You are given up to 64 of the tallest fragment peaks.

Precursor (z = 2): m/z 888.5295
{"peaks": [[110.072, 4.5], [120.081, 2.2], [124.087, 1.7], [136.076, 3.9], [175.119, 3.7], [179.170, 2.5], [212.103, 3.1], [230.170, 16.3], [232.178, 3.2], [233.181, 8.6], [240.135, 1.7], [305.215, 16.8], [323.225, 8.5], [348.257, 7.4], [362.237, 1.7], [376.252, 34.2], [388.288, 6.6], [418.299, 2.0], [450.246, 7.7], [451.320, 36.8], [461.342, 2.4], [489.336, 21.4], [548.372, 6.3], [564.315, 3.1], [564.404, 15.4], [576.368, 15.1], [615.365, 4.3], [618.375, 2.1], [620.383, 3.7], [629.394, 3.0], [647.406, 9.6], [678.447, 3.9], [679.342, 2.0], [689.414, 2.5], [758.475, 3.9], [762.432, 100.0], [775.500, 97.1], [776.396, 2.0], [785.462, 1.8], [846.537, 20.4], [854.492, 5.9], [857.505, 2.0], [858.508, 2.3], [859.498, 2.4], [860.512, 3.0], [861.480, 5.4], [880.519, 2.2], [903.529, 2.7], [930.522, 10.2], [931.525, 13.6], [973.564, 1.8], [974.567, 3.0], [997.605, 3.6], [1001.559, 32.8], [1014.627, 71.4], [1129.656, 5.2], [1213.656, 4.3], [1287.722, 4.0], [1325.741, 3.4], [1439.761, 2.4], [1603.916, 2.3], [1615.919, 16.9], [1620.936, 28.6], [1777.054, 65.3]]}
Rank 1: [TMTpro]-ALSADPAAPNLK[TMTpro]
Est. probability: 99%
Mods: a TMTpro tag on the N-terminus and a TMTpro tag on K12
Monoisotopic mass: 1775.0438 Da
Mass error: +0.3 ppm
Explained intensity: 68%
Backbone bonds with an ion: 10 of 11
From protein: Talin-1 isoform X1 (TLN1, A0A9F2WIY9)
Position in protein: 1337-1348
Species: Python bivittatus
Ions assigned: internal-PN 212.103 | internal-PAA 240.135 | intact tag 305.215 | a1 348.257 | b1 376.252 | y1 451.320 | a2 461.342 | b2 489.336 | a3 548.372 | internal-PAAPNL 564.315 | y2 564.404 | b3 576.368 | b4-H2O 629.394 | b4 647.406 | y3 678.447 | y4-NH3 758.475 | b5 762.432 | y4 775.500 | y5 846.537 | b7 930.522 | a8 973.564 | y7-NH3 997.605 | b8 1001.559 | y7 1014.627 | y8 1129.656 | y10 1287.722 | b11 1325.741

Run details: Derived from Python bivittatus. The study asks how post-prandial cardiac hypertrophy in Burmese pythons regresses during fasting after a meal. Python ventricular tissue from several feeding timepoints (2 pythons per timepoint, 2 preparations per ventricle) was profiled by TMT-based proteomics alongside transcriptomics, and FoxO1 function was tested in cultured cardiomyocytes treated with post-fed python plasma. Protease used: trypsin. The instrument used was Q Exactive HF-X. Fragments with a clear isotope pattern were recalculated as singly charged ions.